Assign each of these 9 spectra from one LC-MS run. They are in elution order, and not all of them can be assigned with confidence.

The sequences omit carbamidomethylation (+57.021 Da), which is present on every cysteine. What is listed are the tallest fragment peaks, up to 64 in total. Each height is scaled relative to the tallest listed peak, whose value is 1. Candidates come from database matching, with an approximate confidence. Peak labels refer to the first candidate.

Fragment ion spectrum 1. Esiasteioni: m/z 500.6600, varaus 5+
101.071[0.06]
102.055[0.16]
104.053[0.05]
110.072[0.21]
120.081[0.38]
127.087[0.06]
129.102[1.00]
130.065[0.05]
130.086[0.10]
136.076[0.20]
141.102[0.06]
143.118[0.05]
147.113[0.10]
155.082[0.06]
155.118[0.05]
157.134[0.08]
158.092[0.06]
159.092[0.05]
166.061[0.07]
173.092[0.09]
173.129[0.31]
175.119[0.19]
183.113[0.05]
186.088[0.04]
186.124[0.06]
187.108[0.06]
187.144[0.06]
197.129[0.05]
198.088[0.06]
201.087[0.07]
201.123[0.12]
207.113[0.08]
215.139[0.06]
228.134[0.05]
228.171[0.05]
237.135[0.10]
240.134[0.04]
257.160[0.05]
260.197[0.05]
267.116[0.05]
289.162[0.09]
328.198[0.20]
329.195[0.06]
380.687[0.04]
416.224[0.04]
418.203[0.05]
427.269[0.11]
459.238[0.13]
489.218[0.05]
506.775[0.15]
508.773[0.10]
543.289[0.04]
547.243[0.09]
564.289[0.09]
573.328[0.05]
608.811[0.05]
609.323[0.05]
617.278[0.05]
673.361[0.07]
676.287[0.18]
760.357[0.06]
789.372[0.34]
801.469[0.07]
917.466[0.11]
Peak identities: b3-18(2+) 120.081 | y6 789.372 | b4 328.198 | y1 175.119 | y5 676.287 | immonium E 102.055 | b11(2+) 506.775 | y7(2+) 459.238 | b5 427.269 | y7 917.466 | y8(2+) 508.773 | y2 289.162 | y4 547.243 | y9-18(2+) 564.289 | y1-17 158.092 | b2 186.124 | y3 418.203 | y10(2+) 608.811 | b3 257.160 | b3-17 240.134
Sequence: KGAAVDGGKLDVGN(+0.98)AEVKLEEENR, 0.95
Mods: deamidation on N14 | Elemental formula: C104H175N31O40 | Monoisotopic mass: 2498.2613 Da | Precursor error: +0.9 ppm | Intensity explained: 39% | Neutral mass: 2498.264 Da

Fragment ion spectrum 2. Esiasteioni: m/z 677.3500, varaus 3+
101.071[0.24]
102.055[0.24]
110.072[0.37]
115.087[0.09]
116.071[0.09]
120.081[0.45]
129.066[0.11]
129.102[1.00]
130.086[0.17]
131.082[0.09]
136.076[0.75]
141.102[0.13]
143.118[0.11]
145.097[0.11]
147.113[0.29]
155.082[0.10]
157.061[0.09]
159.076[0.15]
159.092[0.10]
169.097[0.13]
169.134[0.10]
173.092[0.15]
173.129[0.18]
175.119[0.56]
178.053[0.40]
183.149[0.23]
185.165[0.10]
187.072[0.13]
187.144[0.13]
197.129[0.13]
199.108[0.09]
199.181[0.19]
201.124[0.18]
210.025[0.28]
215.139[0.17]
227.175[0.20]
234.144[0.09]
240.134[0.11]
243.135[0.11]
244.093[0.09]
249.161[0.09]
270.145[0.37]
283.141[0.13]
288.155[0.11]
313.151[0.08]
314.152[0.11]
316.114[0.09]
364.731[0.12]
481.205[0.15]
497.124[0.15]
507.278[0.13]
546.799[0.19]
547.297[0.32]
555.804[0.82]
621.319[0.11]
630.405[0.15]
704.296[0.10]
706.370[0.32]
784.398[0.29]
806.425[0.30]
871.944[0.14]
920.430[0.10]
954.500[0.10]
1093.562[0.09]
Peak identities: y10(2+) 555.804 | y1 175.119 | b3-18 270.145 | y13(2+) 706.370 | y15(2+) 806.425 | immonium E 102.055 | y10-18(2+) 546.799 | internal PPGND 481.205 | y5 630.405 | y16(2+) 871.944 | y9(2+) 507.278 | b3 288.155 | b9 920.430 | b2-18 157.061
Sequence: SSIMSITAEPPGNDSIVRR, 0.90
Mods: none | Elemental formula: C84H144N26O30S | Monoisotopic mass: 2029.0262 Da | Precursor error: +1.0 ppm | Intensity explained: 28% | Neutral mass: 2029.028 Da

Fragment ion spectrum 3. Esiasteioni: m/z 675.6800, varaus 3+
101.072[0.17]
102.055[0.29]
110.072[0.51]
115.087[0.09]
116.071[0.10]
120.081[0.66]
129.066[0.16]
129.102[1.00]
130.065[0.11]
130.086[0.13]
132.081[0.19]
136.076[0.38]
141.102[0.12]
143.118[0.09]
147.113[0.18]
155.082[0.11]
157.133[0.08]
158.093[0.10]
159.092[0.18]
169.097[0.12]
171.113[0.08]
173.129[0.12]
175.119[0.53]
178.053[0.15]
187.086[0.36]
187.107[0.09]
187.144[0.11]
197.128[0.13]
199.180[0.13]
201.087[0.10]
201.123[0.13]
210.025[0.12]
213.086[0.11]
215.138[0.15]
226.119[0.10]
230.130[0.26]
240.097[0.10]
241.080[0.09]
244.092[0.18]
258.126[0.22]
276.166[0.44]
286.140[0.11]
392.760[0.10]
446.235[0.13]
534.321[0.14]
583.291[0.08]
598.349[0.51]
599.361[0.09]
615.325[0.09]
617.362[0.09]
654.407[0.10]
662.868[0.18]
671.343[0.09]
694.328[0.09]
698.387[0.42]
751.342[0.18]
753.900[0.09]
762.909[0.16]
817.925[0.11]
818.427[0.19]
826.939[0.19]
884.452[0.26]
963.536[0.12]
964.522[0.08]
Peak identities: y1 175.119 | y12(2+) 598.349 | y14(2+) 698.387 | immonium E 102.055 | y17(2+) 884.452 | a2 230.130 | b2 258.126 | y16-17(2+) 818.427 | y16(2+) 826.939 | immonium W 159.092 | y13(2+) 662.868 | immonium Q 101.072 | y15(2+) 762.909 | y10(2+) 534.321 | y1-17 158.093 | y6-17 654.407 | internal AGP 226.119 | y7(2+) 392.760 | y15-18(2+) 753.900
Sequence: AWDQEAEGAGPELGLRVAR, 0.99
Mods: none | Elemental formula: C87H137N27O29 | Monoisotopic mass: 2024.0076 Da | Precursor error: +5.2 ppm | Intensity explained: 35% | Neutral mass: 2024.018 Da

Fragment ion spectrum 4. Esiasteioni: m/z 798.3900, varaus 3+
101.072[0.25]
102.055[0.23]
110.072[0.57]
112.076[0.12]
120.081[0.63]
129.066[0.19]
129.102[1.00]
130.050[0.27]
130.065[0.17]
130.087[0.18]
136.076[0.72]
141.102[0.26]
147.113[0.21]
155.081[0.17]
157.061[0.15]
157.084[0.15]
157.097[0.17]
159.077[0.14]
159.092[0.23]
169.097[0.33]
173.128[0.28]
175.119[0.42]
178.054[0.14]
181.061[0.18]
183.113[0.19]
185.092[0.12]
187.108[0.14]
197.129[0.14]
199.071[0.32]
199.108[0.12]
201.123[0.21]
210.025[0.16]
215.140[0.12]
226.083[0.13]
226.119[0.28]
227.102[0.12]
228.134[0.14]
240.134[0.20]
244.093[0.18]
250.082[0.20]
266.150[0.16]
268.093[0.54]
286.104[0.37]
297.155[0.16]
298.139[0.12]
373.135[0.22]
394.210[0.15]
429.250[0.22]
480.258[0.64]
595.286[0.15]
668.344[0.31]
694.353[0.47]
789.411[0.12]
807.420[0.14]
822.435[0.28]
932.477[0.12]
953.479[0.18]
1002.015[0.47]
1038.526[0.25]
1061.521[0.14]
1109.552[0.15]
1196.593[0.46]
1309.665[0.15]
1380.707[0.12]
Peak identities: y4 480.258 | immonium F 120.081 | y21(2+) 1002.015 | y6 694.353 | y11 1196.593 | y1 175.119 | b3-18 286.104 | b2-18 199.071 | internal PAG 226.119 | y7 822.435 | b1 130.050 | y9 1038.526 | a1 102.055 | b4-18 373.135 | y20(2+) 953.479 | internal PAGA 297.155 | internal PPA 266.150 | y5 595.286 | y10 1109.552 | y12 1309.665 | internal PPAGA 394.210 | y13 1380.707
Sequence: (+42.01)-SSSSPPAGAASAAISASEKVDGFTR, 0.99
Mods: acetylation on the N-terminus | Elemental formula: C100H161N29O39 | Monoisotopic mass: 2392.1506 Da | Precursor error: -1.0 ppm | Intensity explained: 41% | Neutral mass: 2392.148 Da

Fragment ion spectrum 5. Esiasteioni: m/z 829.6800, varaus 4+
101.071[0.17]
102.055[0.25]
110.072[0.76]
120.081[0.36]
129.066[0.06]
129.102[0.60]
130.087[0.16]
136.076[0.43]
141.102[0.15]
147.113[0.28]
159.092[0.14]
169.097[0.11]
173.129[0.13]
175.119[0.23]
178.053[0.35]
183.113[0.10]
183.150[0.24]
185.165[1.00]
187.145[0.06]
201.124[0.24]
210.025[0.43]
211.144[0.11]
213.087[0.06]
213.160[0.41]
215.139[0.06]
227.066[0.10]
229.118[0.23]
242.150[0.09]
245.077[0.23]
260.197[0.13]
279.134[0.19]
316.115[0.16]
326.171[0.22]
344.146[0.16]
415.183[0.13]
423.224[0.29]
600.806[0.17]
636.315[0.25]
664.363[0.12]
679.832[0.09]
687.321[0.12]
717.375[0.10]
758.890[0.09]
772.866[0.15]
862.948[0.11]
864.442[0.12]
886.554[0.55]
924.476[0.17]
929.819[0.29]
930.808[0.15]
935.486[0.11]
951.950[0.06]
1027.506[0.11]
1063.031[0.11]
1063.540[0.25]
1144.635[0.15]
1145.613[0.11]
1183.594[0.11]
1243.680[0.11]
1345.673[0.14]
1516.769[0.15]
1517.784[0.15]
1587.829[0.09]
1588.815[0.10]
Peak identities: a2 185.165 | immonium H 110.072 | y1-18 129.102 | y7 886.554 | immonium Y 136.076 | b2 213.160 | internal PPID 423.224 | y25(3+) 929.819 | y1 147.113 | immonium E 102.055 | internal PID 326.171 | immonium Q 101.071 | internal VED 344.146 | internal EDA 316.115 | y1-17 130.087 | y9 1144.635 | y24(2+) 1345.673 | y2 260.197 | internal VEDA 415.183 | b16(2+) 864.442 | internal PPIDLQ 664.363 | b20-18(2+) 1027.506 | y10 1243.680 | y15(2+) 862.948 | y13(2+) 758.890 | y14 1587.829 | y3(2+) 187.145
Sequence: IVEDAPPIDLQAEAQHASGEVEEPPRYLLK picked at isotope +1, 0.50 or IVEDAPPIDLQAEAQ(+0.98)HASGEVEEPPRYLLK, 0.35
Neutral mass: 3314.691 Da (M+1 peak)

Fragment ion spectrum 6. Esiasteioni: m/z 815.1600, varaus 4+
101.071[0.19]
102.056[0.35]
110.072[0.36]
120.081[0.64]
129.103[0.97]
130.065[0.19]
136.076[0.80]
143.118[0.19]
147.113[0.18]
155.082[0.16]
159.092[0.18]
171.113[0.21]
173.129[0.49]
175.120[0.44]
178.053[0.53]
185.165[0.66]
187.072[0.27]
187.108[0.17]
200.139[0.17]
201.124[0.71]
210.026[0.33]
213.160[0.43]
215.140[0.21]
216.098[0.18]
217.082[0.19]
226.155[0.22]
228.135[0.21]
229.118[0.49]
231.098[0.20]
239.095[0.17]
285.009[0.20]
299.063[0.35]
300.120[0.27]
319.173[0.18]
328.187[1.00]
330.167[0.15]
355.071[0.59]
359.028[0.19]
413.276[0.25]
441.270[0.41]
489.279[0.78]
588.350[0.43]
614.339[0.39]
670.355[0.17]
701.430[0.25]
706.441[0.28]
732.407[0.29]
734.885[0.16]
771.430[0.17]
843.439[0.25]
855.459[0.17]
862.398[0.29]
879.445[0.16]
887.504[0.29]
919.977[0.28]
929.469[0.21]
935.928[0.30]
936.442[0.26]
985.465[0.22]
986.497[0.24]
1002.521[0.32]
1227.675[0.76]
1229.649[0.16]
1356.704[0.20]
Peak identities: b3 328.187 | y5 489.279 | y12 1227.675 | a2 185.165 | y1 175.120 | y6 588.350 | b2 213.160 | b4 441.270 | y12(2+) 614.339 | immonium E 102.056 | y10 1002.521 | y9 887.504 | y16(2+) 843.439 | a4 413.276 | y7 701.430 | y19(2+) 986.497 | y18(2+) 929.469 | y13 1356.704 | y3 319.173 | y13-17(2+) 670.355 | internal IDT 330.167
Sequence: IVDIIDTTGSGDVNTATEVEPKDGEIVGLSGR, 0.90
Mods: none | Elemental formula: C137H229N37O54 | Monoisotopic mass: 3256.6311 Da | Precursor error: -6.2 ppm | Intensity explained: 39% | Neutral mass: 3256.611 Da

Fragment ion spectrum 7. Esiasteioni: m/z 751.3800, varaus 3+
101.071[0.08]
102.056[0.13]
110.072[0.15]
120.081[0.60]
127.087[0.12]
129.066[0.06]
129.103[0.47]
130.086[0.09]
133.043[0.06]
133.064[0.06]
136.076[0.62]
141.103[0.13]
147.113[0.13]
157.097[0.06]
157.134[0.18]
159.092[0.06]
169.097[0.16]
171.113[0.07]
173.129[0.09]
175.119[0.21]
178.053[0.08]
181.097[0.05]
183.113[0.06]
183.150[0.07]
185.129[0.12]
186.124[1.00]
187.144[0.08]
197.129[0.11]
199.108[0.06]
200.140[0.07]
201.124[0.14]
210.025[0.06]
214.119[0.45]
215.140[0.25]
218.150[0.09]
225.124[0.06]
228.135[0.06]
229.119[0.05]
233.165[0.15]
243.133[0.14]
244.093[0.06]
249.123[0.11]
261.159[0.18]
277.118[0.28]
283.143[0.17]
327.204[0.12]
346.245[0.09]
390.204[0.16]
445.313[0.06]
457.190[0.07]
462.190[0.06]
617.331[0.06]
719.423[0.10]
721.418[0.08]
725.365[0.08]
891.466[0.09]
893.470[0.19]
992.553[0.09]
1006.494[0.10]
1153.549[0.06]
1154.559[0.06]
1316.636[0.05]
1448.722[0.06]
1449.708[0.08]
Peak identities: a2 186.124 | immonium F 120.081 | y1-18 129.103 | b2 214.119 | y8 893.470 | internal IFE 390.204 | y2-17 201.124 | y1 147.113 | immonium E 102.056 | b3 327.204 | y3 346.245 | y9 992.553 | y2 218.150 | y1-17 130.086 | y6 721.418 | internal PTEE 457.190 | y2-18 200.140 | y13 1448.722 | y4 445.313
Sequence: NVIFEISPTEEVGDFEVKAK picked at isotope +1, 0.90
Mods: none | Elemental formula: C102H159N23O34 | Monoisotopic mass: 2250.1420 Da | Intensity explained: 45% | Neutral mass: 2251.118 Da (M+1 peak)

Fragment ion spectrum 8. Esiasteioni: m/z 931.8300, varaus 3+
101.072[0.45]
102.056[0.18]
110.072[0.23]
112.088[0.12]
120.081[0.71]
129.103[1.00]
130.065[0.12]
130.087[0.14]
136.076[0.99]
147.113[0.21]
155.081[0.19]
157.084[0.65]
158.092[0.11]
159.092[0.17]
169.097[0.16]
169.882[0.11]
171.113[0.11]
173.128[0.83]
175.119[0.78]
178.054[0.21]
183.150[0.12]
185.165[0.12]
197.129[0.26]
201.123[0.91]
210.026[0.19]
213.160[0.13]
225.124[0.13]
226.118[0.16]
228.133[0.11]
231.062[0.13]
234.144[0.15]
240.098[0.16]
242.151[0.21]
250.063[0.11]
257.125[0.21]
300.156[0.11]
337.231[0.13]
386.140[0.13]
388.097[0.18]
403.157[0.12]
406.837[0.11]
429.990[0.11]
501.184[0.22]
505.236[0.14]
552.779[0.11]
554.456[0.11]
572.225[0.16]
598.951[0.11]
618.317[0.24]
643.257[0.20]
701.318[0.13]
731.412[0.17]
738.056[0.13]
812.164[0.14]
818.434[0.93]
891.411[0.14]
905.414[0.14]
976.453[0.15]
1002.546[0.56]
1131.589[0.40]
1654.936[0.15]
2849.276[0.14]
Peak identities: immonium Y 136.076 | y7 818.434 | b2 201.123 | a2 173.128 | y1 175.119 | y9 1002.546 | immonium Q 101.072 | y10 1131.589 | y5 618.317 | immonium E 102.056 | y6 731.412 | y4 505.236 | immonium R-17 112.088 | y1-17 158.092
Sequence: TVLQEKTESLIQQYEAISLLNSER picked at isotope +1, 0.90
Mods: none | Elemental formula: C121H202N32O43 | Monoisotopic mass: 2791.4604 Da | Intensity explained: 43% | Neutral mass: 2792.468 Da (M+1 peak)

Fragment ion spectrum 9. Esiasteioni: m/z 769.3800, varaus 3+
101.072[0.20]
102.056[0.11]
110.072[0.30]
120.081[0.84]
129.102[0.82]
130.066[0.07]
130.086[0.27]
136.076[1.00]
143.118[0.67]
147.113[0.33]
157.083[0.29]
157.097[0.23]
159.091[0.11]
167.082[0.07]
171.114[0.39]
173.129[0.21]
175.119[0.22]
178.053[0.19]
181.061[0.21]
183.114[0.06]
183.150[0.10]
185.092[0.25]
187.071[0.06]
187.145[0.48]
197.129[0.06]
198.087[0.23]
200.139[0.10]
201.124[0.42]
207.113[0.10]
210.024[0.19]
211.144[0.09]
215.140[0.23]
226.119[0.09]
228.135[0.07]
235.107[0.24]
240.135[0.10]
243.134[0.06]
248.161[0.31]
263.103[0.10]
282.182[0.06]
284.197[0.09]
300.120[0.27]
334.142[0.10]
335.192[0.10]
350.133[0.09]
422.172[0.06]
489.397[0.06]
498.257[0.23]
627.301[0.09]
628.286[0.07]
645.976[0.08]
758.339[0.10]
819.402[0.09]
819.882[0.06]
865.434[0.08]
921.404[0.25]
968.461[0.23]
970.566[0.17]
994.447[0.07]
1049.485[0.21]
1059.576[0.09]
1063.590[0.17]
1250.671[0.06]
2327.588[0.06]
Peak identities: immonium Y 136.076 | immonium F 120.081 | y1-18 129.102 | a2 143.118 | b2 171.114 | y1 147.113 | y2 248.161 | internal PSD 300.120 | y1-17 130.086 | y7 921.404 | y16(2+) 968.461 | y4 498.257 | y8 1049.485 | immonium Q 101.072 | immonium E 102.056 | y6 758.339 | y3 335.192 | internal DFA 334.142 | b3 284.197 | y5 627.301 | internal SDF 350.133
Sequence: GLISPSDFAQLQKYMEYSTK, 0.90
Mods: none | Elemental formula: C104H160N24O33S | Monoisotopic mass: 2305.1300 Da | Precursor error: -5.1 ppm | Intensity explained: 52% | Neutral mass: 2305.118 Da

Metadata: Sample organism: Homo sapiens. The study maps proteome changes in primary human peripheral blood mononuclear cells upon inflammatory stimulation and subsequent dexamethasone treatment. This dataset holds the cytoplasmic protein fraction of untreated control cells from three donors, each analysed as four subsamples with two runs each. Experimental condition: material: peripheral blood mononuclear cells; treatment: untreated control; extract: cytoplasmic proteins; method: LC-MS/MS, Q Exactive. Protease for the digest: trypsin. Fragmentation = HCD.